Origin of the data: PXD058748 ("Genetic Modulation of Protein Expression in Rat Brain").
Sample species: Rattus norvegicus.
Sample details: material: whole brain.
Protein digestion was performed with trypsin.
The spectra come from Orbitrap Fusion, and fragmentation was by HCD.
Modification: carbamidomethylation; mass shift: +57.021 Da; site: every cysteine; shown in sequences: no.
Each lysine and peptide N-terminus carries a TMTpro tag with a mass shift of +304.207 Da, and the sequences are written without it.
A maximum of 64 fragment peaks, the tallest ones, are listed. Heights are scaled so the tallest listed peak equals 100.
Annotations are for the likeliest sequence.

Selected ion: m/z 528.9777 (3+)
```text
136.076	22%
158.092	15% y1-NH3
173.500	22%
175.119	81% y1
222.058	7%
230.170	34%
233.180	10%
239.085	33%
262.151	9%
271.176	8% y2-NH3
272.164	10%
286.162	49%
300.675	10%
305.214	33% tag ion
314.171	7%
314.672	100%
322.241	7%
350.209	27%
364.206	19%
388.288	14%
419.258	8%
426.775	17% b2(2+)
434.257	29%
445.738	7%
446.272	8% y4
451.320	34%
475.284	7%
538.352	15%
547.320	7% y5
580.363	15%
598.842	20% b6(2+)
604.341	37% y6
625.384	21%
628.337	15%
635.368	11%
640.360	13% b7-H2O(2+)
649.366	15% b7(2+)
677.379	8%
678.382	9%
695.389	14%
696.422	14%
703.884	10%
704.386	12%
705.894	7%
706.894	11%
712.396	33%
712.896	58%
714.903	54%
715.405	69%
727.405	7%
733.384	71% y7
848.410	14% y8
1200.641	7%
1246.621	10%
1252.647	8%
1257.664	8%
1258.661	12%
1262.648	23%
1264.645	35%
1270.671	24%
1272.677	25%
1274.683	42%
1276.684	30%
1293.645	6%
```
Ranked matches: {"KDEGTGTLR": "very strong"}
Modified residues: only the fixed ones; Chemical formula: C55[13C]14H119N15[15N]4O22; Precursor mass error: -1.0 ppm; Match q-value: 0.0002; Protein match: Talin 1 (Tln1, G3V852); Residues: 138-146; Organism: Rattus norvegicus; Observed mass: 1583.911 Da; Order taken from the database: none